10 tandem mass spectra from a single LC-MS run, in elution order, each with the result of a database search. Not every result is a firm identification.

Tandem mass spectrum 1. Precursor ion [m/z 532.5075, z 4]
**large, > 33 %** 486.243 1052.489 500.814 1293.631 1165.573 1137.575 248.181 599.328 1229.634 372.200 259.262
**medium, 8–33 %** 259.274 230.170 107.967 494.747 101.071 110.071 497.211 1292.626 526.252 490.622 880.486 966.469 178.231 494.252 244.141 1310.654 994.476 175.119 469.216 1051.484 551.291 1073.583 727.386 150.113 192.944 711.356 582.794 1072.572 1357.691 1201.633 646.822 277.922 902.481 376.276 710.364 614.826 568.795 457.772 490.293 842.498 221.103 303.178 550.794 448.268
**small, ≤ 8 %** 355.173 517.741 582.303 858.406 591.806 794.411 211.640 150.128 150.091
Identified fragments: none made
Possible peptides: none found
Measured neutral mass: 2126.001 Da

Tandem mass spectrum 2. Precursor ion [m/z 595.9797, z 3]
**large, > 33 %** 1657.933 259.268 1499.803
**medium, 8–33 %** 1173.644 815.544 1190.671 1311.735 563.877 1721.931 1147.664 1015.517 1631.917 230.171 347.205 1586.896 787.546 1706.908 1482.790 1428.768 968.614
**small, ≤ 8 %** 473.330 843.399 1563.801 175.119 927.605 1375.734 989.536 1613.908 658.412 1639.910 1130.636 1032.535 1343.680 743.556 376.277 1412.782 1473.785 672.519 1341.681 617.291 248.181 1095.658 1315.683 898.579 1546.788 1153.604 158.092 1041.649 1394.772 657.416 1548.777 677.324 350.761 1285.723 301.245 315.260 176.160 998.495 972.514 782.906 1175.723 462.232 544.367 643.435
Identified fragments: 815.544 b3; 230.171 intact tag; 347.205 y3; 787.546 a3; 175.119 y1; 1375.734 b8-64; 672.519 a2; 898.579 b4-64; 158.092 y1-17; 677.324 y6; 350.761 b2^2; 315.260 a1; 462.232 y4
Possible peptides:
* [TMT6plex]-LK[TMT6plex]DM[Oxidation]M[Oxidation]NTDTAR: fairly high, 90%
Modifications: a TMT 6/10/11-plex tag on the N-terminus, a TMT 6/10/11-plex tag on K2, oxidation on M4 and oxidation on M5; Matched intensity: 16%; Backbone bonds with an ion: 6 of 10; Protein match: Uncharacterized protein YpgQ (ypgQ, P54168); Residues: 166-176; Organism: Bacillus subtilis; Measured neutral mass: 1784.917 Da

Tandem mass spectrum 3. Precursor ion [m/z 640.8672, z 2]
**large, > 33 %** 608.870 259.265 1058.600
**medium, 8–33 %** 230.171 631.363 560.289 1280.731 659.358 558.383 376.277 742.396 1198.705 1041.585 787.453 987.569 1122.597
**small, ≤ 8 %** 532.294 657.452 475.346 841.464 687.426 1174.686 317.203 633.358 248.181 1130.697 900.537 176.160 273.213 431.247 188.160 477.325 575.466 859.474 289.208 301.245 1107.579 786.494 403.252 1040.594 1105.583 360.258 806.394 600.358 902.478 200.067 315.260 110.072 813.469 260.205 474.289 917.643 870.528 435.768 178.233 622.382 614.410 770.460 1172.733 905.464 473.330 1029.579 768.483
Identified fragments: 608.870 precursor-64^2; 230.171 intact tag; 631.363 a4; 560.289 b3; 1280.731 precursor; 659.358 b4; 558.383 y3-64; 376.277 y1; 742.396 b5-64; 532.294 a3; 657.452 y4-64; 475.346 y2; 841.464 b6-64; 317.203 b1; 900.537 y6-64; 431.247 b2; 289.208 a1; 786.494 y5-64; 403.252 a2; 806.394 b5; 622.382 y3; 905.464 b6
Possible peptides:
* [TMT6plex]-SNEVM[Oxidation]VK[TMT6plex]: fairly high, 90%
Modifications: a TMT 6/10/11-plex tag on the N-terminus, oxidation on M5 and a TMT 6/10/11-plex tag on K7; Matched intensity: 51%; Backbone bonds with an ion: 6 of 6; Protein match: Glutamine synthetase (glnA, P12425); Residues: 401-407; Organism: Bacillus subtilis; Measured neutral mass: 1279.720 Da

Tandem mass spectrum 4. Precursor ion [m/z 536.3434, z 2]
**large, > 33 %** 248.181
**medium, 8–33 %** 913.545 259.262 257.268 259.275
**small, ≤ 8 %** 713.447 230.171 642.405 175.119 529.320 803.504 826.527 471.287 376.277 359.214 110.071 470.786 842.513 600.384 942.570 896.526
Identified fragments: 713.447 b5; 230.171 intact tag; 642.405 b4; 175.119 y1; 529.320 b3; 826.527 b6; 359.214 b1; 600.384 y6
Possible peptides:
* [TMT6plex]-ELGIALAR: fairly high, 90%
Modifications: a TMT 6/10/11-plex tag on the N-terminus; Matched intensity: 16%; Backbone bonds with an ion: 7 of 7; Protein match: Catechol-2,3-dioxygenase (catE, P54721); Residues: 85-92; Organism: Bacillus subtilis; Measured neutral mass: 1070.672 Da

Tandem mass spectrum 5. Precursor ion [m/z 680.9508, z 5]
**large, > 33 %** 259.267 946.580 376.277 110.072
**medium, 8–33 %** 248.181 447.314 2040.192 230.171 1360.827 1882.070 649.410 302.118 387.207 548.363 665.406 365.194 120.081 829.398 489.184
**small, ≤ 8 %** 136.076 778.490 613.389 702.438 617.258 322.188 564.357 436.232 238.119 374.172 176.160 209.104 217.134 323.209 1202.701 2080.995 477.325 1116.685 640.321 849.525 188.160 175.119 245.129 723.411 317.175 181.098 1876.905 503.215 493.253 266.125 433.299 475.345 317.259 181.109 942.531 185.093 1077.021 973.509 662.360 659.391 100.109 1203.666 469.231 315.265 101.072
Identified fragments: none made
Possible peptides: none found
Measured neutral mass: 3399.718 Da

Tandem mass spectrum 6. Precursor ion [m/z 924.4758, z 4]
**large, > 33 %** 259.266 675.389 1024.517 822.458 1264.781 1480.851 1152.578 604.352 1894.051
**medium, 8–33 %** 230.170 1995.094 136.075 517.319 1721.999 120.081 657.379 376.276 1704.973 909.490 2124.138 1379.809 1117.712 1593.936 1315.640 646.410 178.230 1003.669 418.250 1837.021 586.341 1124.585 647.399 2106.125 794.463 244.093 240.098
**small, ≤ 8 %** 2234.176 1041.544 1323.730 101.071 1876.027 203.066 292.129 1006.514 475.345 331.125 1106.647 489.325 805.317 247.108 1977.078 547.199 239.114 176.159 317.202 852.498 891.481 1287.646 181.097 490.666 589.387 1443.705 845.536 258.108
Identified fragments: 675.389 b5; 1024.517 b8; 822.458 b6; 1264.781 y7; 1480.851 y9; 1152.578 b9; 604.352 b4; 1894.051 y13; 230.170 intact tag; 1995.094 y14; 136.075 imm. Y; 517.319 b3; 1721.999 y11; 120.081 imm. F; 657.379 b5-18; 376.276 y1; 1704.973 y11-17; 909.490 b7; 2124.138 y15; 1379.809 y8; 1117.712 y6; 1593.936 y10; 1315.640 b10; 646.410 y4; 1003.669 y5; 418.250 b2; 1837.021 y12; 586.341 b4-18; 1124.585 a9; 647.399 a5; 2106.125 y15-18; 794.463 a6; 244.093 int DQ; 240.098 int QE-18; 2234.176 y16-18; 101.071 imm. Q; 1876.027 y13-18; 203.066 int SD; 292.129 int QY; 1006.514 b8-18; 475.345 y2; 331.125 int SDQ; 489.325 a3; 1977.078 y14-18; 317.202 b1; 852.498 y11-18^2; 891.481 b7-18; 1287.646 a10; 589.387 y3; 1443.705 b11; 258.108 int QE
Possible peptides:
* [TMT6plex]-STVSAFSDQYQQETGDQLTDFNK[TMT6plex]GNVK[TMT6plex]: high, 99%
Modifications: a TMT 6/10/11-plex tag on the N-terminus, a TMT 6/10/11-plex tag on K23 and a TMT 6/10/11-plex tag on K27; Matched intensity: 85%; Backbone bonds with an ion: 26 of 26; Protein match: NH(3)-dependent NAD(+) synthetase (nadE, P08164); Residues: 110-136; Organism: Bacillus subtilis; Measured neutral mass: 3693.874 Da

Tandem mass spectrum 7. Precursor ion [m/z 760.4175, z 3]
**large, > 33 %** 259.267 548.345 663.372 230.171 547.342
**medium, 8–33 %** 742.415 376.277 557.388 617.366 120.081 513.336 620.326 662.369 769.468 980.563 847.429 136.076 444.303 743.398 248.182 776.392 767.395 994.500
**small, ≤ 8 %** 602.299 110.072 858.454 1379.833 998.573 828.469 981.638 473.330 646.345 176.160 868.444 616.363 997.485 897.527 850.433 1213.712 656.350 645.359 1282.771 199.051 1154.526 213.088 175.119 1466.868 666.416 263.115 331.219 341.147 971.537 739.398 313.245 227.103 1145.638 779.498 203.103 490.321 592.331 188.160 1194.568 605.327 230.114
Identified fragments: 230.171 intact tag; 376.277 y1; 557.388 b3; 120.081 imm. F; 513.336 y2; 769.468 b5; 980.563 b7-18; 136.076 imm. Y; 444.303 b2; 110.072 imm. H; 858.454 y5; 998.573 b7; 897.527 b6; 331.219 b1; 341.147 int PDQ; 971.537 y6; 739.398 y4-18; 1145.638 b8
Possible peptides:
* [TMT6plex]-TILPDQTFYITEDHK[TMT6plex]: high, 99%
Modifications: a TMT 6/10/11-plex tag on the N-terminus and a TMT 6/10/11-plex tag on K15; Matched intensity: 28%; Backbone bonds with an ion: 11 of 14; Protein match: Anti-sigma-V factor RsiV (rsiV, O05403); Residues: 233-247; Organism: Bacillus subtilis; Measured neutral mass: 2278.231 Da
Likely co-fragmented peptide: [TMT6plex]-FNEFTEQC[Carbamidomethyl]FAGNSLTER (3+, m/z 760.36): 175.119 y1; 605.327 y5; 620.326 b3; 767.395 b4; 776.392 y7; 847.429 y8; 868.444 b5; 994.500 y9; 997.485 b6; 1154.526 y10

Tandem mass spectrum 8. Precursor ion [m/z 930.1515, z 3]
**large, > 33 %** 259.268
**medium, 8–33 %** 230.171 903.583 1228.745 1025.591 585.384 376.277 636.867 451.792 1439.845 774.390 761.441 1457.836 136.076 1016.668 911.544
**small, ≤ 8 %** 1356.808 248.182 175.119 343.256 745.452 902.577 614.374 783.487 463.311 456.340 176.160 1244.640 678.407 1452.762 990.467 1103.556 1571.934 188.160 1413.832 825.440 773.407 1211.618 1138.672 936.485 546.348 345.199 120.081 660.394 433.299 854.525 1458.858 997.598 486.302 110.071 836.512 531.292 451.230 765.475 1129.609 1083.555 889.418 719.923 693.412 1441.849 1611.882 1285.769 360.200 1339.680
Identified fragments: none made
Possible peptides: unknown
Measured neutral mass: 2787.433 Da

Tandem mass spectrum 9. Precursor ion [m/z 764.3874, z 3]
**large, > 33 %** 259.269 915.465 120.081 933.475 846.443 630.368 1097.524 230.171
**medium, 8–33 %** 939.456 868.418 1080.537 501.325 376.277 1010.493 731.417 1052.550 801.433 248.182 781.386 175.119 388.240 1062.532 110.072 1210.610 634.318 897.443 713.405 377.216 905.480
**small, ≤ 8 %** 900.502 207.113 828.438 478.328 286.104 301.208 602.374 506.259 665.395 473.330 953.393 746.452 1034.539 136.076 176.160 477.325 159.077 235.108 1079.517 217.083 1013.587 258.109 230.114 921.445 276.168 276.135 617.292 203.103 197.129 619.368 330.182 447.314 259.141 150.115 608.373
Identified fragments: 915.465 b7-18; 120.081 imm. F; 933.475 b7; 846.443 b6; 630.368 b4; 1097.524 y10; 230.171 intact tag; 939.456 y8; 868.418 y7; 1080.537 b8; 501.325 b3; 1010.493 y9; 731.417 b5; 1052.550 a8; 781.386 y6; 175.119 y1; 388.240 b2; 1062.532 b8-18; 1210.610 y11; 634.318 y5; 713.405 b5-18; 377.216 y3; 905.480 a7; 207.113 int SF-28; 828.438 b6-18; 301.208 b1; 602.374 a4; 506.259 y4; 473.330 a3; 159.077 int SA; 235.108 int SF; 1079.517 y10-18; 217.083 int TD; 258.109 int QE; 230.114 int SAA; 921.445 y8-18; 276.168 y2; 276.135 int FQ; 617.292 y5-17; 203.103 int TT; 259.141 y2-17
Possible peptides:
* [TMT6plex]-ASLETDSFLSAASFQETTR with an M+1 precursor: fairly high, 90%
Modifications: a TMT 6/10/11-plex tag on the N-terminus; Matched intensity: 74%; Backbone bonds with an ion: 18 of 18; Measured neutral mass: 2290.140 Da (M+1 peak)

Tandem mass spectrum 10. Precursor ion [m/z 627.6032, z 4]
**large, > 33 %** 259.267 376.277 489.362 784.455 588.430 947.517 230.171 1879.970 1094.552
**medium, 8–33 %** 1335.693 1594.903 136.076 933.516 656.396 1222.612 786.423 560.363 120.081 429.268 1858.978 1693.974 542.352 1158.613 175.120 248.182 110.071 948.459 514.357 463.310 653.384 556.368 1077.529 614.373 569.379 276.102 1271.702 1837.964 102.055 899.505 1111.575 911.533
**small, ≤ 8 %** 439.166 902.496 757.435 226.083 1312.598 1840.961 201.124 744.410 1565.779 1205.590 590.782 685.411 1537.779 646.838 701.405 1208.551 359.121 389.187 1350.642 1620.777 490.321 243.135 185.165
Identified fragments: 376.277 y1; 489.362 y2; 784.455 b5; 588.430 y3; 947.517 b6; 230.171 intact tag; 1094.552 b7; 1335.693 b9; 136.076 imm. Y; 656.396 b4; 1222.612 b8; 429.268 b2; 542.352 b3; 1158.613 b8-64; 514.357 a3; 1077.529 b7-17; 276.102 int M[Oxidation]Q; 1271.702 b9-64; 102.055 imm. E; 439.166 int QYM[Oxidation]; 1205.590 b8-17; 359.121 int END; 389.187 int M[Oxidation]QL; 243.135 int IE
Possible peptides:
* [TMT6plex]-AQLNQYM[Oxidation]QLIENDIVLK[TMT6plex]: high, 99%
Modifications: a TMT 6/10/11-plex tag on the N-terminus, oxidation on M7 and a TMT 6/10/11-plex tag on K17; Matched intensity: 55%; Backbone bonds with an ion: 11 of 16; Protein match: NADH dehydrogenase (ahpF, P42974); Residues: 9-25; Organism: Bacillus subtilis; Measured neutral mass: 2506.384 Da

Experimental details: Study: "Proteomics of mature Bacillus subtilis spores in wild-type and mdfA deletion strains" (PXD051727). The sample was sourced from Bacillus subtilis PY79. Sample details: strain: PY79; material: mature spores; extract: high pH reversed-phase peptide fraction; fraction: 4. Digestion protease: trypsin. Source instrument: Orbitrap Fusion.